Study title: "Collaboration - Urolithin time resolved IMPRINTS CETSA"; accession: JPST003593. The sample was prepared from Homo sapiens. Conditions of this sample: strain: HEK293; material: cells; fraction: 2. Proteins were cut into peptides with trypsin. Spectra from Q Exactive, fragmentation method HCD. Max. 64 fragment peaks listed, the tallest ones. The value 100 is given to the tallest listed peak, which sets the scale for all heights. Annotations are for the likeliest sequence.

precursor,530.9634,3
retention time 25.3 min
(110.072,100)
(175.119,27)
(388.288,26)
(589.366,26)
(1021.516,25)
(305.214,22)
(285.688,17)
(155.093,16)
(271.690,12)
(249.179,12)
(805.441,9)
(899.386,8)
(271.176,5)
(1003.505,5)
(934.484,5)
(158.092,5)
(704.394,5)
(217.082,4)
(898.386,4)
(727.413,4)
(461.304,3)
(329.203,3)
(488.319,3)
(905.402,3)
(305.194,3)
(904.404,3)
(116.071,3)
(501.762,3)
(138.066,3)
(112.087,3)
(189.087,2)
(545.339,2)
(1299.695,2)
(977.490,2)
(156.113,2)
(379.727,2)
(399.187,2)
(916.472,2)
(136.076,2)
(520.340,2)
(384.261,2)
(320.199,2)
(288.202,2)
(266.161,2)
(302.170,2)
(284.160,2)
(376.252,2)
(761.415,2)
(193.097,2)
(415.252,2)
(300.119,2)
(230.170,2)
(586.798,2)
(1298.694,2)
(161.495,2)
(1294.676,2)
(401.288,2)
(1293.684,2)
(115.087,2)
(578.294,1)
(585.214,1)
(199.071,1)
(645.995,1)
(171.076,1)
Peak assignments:
| m/z | ion |
|---|---|
| 175.119 | y1 +R |
| 288.202 | y2 +I |
| 401.288 | y3 +L |
| 488.319 | y4 +S |
| 589.366 | y5 +T |
| 704.394 | y6 +D |
| 805.441 | y7 +T |
| 934.484 | y8 +E |
| 1021.516 | y9 +S |
| 727.413 | y10++ +K[+304.2071] |
| 285.688 | b2++ +HK[+304.2071] |
| 329.203 | b3++ +S |
| 501.762 | b6++ +ETD |
| 158.092 | y1-NH3 |
| 271.176 | y2-NH3 |
| 384.261 | y3-NH3 |
| 916.472 | y8-H2O |
| 1003.505 | y9-H2O |
| 320.199 | b3-H2O++ |
| 586.798 | b8-H2O++ |
| 171.076 | internal-TS-H2O |
| 189.087 | internal-TS |
| 199.071 | internal-SE-H2O |
| 217.082 | internal-SE |
| 284.160 | internal-TSL-H2O |
| 302.170 | internal-TSL |
| 415.252 | internal-TSLI |
| 520.340 | internal-K[+304.2071]S |
| 110.072 | immonium H |
| 112.087 | immonium R-NH3 |
| 305.214 | intact tag |
Leading candidate: HK[+304.2071]SETDTSLIR
ID confidence: very high
Modified residues: a TMTpro tag on K2
Matched intensity: 69%
Cleavages seen: 10 of 10
From protein: T-complex protein 1 subunit zeta (CCT6A, P40227)
Position in protein: 198-208
Protein's organism: Homo sapiens
Order not fixed by the main ion series: none